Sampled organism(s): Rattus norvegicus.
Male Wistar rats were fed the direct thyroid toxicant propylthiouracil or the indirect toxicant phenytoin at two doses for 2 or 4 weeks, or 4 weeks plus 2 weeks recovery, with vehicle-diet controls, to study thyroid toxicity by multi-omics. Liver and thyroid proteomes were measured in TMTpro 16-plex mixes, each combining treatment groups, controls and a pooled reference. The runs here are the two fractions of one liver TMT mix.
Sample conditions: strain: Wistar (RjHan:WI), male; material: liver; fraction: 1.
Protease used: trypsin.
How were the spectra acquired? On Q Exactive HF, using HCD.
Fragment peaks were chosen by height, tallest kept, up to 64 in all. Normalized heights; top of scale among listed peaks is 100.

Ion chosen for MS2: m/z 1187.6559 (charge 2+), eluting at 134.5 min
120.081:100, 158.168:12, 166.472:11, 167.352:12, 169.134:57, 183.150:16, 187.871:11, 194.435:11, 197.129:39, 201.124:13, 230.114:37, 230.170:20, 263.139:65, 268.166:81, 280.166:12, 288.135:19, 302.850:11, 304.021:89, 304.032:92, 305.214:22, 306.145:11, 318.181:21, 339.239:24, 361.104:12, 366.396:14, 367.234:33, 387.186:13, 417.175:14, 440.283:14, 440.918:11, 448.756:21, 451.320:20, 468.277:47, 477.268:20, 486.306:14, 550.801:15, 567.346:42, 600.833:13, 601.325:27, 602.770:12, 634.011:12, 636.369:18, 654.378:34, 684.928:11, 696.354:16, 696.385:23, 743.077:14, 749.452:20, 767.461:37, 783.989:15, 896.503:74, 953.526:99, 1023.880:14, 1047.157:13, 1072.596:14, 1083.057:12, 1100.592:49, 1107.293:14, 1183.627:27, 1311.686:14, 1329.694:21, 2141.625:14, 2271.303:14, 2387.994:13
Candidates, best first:
- (tmtpro)-YVSLEGFTQPVAVFLGVPF [almost certain]
Modifications: a TMTpro tag on the N-terminus | Calculated mass: 2373.2945 Da | Error: +1.2 ppm | Share of listed intensity explained: 51% | Cleavages seen: 9 of 18 | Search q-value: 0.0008 | Specificity: one end was not made by the enzyme | Residues whose order the peaks leave open: T8-Q9, P10-V17, P18-F19
Ion assignments: 120.081 is imm F; 263.139 is y2; 268.166 is internal PVA; 288.135 is internal GFT-H2O; 305.214 is cleaved tag; 306.145 is internal GFT; 318.181 is internal AVF; 367.234 is internal PVAV; 387.186 is internal SLEG; 440.283 is a1; 468.277 is b1; 567.346 is b2; 636.369 is b3-H2O; 654.378 is b3; 749.452 is b4-H2O; 767.461 is b4; 896.503 is b5; 953.526 is b6; 1072.596 is a7; 1100.592 is b7; 1183.627 is b8-H2O; 1311.686 is b9-H2O; 1329.694 is b9